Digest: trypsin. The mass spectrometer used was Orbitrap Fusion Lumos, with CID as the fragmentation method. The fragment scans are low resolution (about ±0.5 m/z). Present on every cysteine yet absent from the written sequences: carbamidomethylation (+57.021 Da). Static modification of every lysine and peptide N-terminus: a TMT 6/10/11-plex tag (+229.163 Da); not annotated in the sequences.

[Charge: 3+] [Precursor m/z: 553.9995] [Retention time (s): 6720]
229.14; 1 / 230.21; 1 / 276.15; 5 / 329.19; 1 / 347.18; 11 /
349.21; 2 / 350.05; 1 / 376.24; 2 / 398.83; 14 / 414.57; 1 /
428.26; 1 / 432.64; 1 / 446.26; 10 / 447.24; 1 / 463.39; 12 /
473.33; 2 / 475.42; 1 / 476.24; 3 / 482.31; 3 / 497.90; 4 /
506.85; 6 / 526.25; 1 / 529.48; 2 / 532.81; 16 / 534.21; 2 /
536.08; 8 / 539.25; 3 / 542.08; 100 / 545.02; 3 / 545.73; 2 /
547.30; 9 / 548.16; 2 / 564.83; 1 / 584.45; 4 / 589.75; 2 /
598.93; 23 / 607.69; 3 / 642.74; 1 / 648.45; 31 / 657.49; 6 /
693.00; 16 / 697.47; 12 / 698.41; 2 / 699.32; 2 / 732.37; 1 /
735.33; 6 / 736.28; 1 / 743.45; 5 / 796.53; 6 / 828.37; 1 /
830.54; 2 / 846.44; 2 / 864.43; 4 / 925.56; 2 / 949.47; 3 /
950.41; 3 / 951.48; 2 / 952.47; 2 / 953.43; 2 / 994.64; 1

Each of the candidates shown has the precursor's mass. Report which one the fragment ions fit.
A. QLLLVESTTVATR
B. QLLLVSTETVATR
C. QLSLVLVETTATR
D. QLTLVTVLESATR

QLLLVESTTVATR, option A. Matched ions (b and y): 14 for A, 11 for B, 2 for C and 3 for D.

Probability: 99%
Ion assignments: y2 = 276.15; y3 = 347.18; b5²⁺ = 398.83; y4 = 446.26; y4 iso1 = 447.24; b6²⁺ = 463.39; y9-H2O²⁺ = 473.33; y9²⁺ = 482.31; b7-H2O²⁺ = 497.90; b7²⁺ = 506.85; y10²⁺ = 539.25; y5 = 547.30; y5 iso1 = 548.16; b3 = 584.45; b9-H2O²⁺ = 598.93; y6 = 648.45; b10²⁺ = 657.49; b11²⁺ = 693.00; b4 = 697.47; b4 iso1 = 698.41; y7 = 735.33; y7 iso1 = 736.28; b12²⁺ = 743.45; b5 = 796.53; y8 = 864.43; b6 = 925.56